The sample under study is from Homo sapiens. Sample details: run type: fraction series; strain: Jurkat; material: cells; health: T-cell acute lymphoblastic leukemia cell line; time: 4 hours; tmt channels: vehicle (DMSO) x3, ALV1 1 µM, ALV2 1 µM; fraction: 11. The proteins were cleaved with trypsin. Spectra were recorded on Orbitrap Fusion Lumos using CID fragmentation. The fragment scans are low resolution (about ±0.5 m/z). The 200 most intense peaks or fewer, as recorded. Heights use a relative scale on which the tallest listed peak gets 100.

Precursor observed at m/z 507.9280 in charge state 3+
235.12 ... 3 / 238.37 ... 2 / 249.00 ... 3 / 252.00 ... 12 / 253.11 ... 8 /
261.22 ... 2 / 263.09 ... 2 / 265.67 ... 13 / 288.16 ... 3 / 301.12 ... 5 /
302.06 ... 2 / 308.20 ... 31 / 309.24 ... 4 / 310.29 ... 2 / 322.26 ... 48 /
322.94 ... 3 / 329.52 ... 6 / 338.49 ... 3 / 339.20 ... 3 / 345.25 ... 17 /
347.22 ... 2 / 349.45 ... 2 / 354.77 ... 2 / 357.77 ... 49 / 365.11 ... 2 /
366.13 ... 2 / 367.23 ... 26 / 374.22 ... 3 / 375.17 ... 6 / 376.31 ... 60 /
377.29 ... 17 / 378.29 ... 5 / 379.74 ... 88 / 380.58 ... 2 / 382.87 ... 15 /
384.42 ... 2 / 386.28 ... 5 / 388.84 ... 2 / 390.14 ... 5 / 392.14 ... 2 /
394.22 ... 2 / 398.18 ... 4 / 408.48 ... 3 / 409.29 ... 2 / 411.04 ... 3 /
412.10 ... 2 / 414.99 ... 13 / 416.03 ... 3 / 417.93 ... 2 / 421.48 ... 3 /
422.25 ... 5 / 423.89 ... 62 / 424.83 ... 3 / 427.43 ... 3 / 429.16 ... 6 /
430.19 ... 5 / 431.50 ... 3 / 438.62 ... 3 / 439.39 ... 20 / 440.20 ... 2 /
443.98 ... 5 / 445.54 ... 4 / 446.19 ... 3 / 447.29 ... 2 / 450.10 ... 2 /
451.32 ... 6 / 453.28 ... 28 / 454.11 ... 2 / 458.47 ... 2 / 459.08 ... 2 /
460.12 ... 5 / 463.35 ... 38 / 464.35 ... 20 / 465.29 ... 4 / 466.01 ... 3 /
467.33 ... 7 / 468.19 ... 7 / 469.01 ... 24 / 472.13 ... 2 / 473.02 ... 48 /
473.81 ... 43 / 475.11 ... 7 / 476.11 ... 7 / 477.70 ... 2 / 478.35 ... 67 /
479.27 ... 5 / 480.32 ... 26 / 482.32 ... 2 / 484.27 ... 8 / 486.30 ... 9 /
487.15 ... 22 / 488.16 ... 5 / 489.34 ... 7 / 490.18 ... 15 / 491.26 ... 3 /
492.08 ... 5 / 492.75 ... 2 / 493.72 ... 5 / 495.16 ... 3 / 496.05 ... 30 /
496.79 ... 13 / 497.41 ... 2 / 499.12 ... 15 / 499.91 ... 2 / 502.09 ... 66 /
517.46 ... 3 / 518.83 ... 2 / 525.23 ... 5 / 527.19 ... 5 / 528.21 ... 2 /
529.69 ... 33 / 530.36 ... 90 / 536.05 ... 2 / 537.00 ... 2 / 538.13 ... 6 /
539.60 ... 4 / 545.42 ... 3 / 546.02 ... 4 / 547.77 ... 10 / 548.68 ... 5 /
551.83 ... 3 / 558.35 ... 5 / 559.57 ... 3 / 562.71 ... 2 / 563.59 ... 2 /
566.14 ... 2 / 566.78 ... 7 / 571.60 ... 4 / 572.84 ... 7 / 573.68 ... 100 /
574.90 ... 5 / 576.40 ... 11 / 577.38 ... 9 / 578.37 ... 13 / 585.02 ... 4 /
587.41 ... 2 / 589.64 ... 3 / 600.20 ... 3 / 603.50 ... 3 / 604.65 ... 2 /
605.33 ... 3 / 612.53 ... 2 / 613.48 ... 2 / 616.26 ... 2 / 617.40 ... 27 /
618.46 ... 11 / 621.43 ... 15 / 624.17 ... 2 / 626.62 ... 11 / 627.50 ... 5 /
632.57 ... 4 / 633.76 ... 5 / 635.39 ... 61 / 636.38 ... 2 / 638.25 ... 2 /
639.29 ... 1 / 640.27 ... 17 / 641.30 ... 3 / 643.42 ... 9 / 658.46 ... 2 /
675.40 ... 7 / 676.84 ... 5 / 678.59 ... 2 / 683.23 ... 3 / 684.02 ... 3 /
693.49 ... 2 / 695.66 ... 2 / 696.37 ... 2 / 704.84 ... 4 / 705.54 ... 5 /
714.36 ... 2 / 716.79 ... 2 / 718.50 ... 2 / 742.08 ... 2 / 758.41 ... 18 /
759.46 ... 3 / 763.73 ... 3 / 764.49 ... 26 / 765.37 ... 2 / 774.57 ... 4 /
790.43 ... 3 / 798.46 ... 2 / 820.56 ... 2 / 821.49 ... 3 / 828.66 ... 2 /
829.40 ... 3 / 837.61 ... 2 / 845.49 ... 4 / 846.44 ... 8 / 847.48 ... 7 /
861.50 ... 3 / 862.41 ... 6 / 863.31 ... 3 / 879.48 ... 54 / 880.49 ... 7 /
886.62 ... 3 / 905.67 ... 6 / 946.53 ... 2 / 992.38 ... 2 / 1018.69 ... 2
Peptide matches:
1) (tmt)-HYLDFINHYA	0.99
Mods: a TMT 6/10/11-plex tag on the N-terminus
Molecular formula: C70[13C]4H101N16[15N]O18
Calculated monoisotopic mass: 1520.7615 Da
Precursor error: +0.4 ppm
Share of listed intensity explained: 36%
Backbone bonds with an ion: 8 of 9
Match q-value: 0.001
Precursor neutral mass: 1520.762 Da
Stretches of unproven order: N7-H8
Assignments: b2^2 = 265.67, b3^2 = 322.26, b1 = 367.23, b4^2 = 379.74, y6^2 = 382.87, b5^2 = 453.28, b9^3 = 478.35, y4-H2O = 486.30, y8^2 = 496.79, precursor-H2O^3 = 502.09, b2 = 530.36, y9^2 = 578.37, y5 = 617.40, y5 iso1 = 618.46, b8-H2O^2 = 626.62, b8^2 = 635.39, b3 = 643.42, b4 = 758.41, b4 iso1 = 759.46, y6 = 764.49, y6 iso1 = 765.37, y7 = 879.48, y7 iso1 = 880.49, b6 = 1018.69